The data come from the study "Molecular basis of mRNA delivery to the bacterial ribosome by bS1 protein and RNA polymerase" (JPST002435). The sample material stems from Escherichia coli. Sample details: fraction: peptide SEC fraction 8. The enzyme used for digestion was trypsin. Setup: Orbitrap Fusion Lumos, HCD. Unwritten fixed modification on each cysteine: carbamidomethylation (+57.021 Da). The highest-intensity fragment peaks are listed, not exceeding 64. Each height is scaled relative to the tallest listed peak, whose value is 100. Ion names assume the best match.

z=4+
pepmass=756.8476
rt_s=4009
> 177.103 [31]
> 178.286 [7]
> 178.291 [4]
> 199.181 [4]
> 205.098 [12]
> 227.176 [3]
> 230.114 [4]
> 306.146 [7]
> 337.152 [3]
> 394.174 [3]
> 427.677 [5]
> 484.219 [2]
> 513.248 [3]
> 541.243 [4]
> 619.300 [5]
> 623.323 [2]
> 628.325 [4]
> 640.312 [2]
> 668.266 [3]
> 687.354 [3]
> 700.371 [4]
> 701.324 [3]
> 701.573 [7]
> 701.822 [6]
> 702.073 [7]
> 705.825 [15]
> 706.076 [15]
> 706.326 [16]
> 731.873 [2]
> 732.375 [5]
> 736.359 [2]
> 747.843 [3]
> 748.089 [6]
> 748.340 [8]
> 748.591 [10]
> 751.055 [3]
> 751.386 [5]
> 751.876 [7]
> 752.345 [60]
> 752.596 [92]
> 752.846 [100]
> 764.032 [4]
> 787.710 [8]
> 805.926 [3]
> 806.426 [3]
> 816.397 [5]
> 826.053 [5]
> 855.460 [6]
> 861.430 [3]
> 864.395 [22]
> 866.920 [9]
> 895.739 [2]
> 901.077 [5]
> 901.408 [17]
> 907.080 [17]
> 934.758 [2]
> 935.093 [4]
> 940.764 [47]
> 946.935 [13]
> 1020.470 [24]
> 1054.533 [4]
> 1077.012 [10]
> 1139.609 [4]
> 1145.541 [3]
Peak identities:
- 619.300: y5
- 861.430: y7 +E(+14.02)V
- 623.323: y10^2 +IRD
- 687.354: y11^2 +Q
- 751.876: y12^2 +E
- 816.397: y13^2 +E
- 866.920: y14^2 +T
- 946.935: y15^2 +C
- 1020.470: y16^2 +F
- 1077.012: y17^2 +I
- 1145.541: y18^2 +H
- 764.032: y18^3
- 787.710: y19^3 +A
- 826.053: y20^3 +D
- 864.395: y21^3 +D
- 907.080: y22^3 +Q
- 940.764: y23^3 +T
- 705.825: y23^4
- 205.098: b2 +GF
- 306.146: b3 +T
- 427.677: b8-H2O^2
- 484.219: b9-H2O^2
- 177.103: a2
- 752.345: p-H2O^4
- 752.596: p-NH3^4
- 230.114: TQ internal
- 706.076: y23^4 M+1
- 706.326: y23^4 M+2
- 752.846: p-NH3^4 M+1
Peptide call: GFTQDDAHIFCTEEQIRDE(+14.02)VNGCIR
ID confidence: 70%
Other contenders: none of these (confidence 30%)
Observed mass: 3023.361 Da